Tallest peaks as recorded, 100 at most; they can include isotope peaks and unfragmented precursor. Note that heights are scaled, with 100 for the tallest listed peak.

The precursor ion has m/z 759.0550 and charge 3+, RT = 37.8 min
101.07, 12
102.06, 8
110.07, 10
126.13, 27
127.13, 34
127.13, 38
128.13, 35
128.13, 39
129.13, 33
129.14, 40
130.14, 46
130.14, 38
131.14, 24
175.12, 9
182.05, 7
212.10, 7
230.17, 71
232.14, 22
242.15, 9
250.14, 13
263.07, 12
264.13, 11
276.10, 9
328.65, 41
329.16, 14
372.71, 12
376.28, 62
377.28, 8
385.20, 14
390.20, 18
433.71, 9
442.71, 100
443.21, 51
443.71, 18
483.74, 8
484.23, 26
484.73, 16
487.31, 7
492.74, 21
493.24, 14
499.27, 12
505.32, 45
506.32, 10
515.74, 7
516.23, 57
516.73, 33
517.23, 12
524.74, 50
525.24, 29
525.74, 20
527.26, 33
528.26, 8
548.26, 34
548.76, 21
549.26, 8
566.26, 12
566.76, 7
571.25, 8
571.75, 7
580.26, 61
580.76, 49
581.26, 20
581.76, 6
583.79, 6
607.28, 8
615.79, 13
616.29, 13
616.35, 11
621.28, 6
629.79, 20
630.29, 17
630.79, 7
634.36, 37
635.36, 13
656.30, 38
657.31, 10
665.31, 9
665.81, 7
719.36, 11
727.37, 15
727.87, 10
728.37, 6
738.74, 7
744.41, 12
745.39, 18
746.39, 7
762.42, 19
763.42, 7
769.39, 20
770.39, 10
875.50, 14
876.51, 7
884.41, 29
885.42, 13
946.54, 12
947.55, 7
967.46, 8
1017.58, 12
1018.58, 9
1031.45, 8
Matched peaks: 376.28: y1 +K[TMT6plex]; 505.32: y2 +E; 634.36: y3 +E; 762.42: y4 +Q; 875.50: y5 +L; 946.54: y6 +A; 1017.58: y7 +A; 390.20: b1 +[TMT6plex]-C[Carbamidomethyl]; 527.26: b2 +H; 264.13: b2(2+); 656.30: b3 +E; 328.65: b3(2+); 769.39: b4 +L; 385.20: b4(2+); 884.41: b5 +D; 442.71: b5(2+); 1031.45: b6 +M[Oxidation]; 516.23: b6(2+); 580.26: b7(2+) +Q; 629.79: b8(2+) +V; 665.31: b9(2+) +A; 487.31: y2-H2O; 616.35: y3-H2O; 744.41: y4-H2O; 745.39: y4-NH3; 372.71: y4-H2O(2+); 433.71: b5-H2O(2+); 967.46: b6-CH4SO; 571.25: b7-H2O(2+); 621.28: b8-NH3(2+); 499.27: a2; 242.15: internal LQ; 263.07: internal DM[Oxidation]; 276.10: internal M[Oxidation]Q; 101.07: immonium Q; 102.06: immonium E; 110.07: immonium H; 230.17: tag ion; 126.13: reporter ion; 127.13: reporter ion; 127.13: reporter ion; 128.13: reporter ion; 128.13: reporter ion; 129.13: reporter ion; 129.14: reporter ion; 130.14: reporter ion; 130.14: reporter ion; 131.14: reporter ion; 329.16: b3(2+) iso1; 377.28: y1 iso1; 443.21: b5(2+) iso1; 443.71: b5(2+) iso2; 506.32: y2 iso1; 516.73: b6(2+) iso1; 517.23: b6(2+) iso2; 528.26: b2 iso1; 571.75: b7-H2O(2+) iso1; 580.76: b7(2+) iso1; 581.26: b7(2+) iso2; 581.76: b7(2+) iso3; 630.29: b8(2+) iso1; 630.79: b8(2+) iso2; 635.36: y3 iso1; 657.31: b3 iso1; 665.81: b9(2+) iso1; 746.39: y4-NH3 iso1; 763.42: y4 iso1; 770.39: b4 iso1; 876.51: y5 iso1; 885.42: b5 iso1; 947.55: y6 iso1; 1018.58: y7 iso1
Peptide: [TMT6plex]-C[Carbamidomethyl]HELDM[Oxidation]QVAALQEEK[TMT6plex] (confidence 99%)
Modified residues: a TMT 6/10/11-plex tag on the N-terminus, carbamidomethylation on C1, oxidation on M6 and a TMT 6/10/11-plex tag on K15
Elemental formula: C90[13C]8H161N23[15N]2O32S2
Intensity explained: 79%
Backbone bonds with an ion: 14 of 14
Protein match: Protein Hook homolog 3 (Hook3, Q8BUK6)
Residues: 199-213
Species: Mus musculus
Stretches of unproven order: none

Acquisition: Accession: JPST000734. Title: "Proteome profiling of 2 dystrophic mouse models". The sample was taken from Mus musculus. The sample: strain: C57BL/6 background; material: tibialis anterior muscle; health: mixed: healthy and Duchenne muscular dystrophy models; time: 80 weeks of age; multiplexed genotypes: wild type, mdx, mdx52 (3 mice each); fraction: IEF fraction 45. Proteolysis was carried out with trypsin. Instrument: Q Exactive, HCD.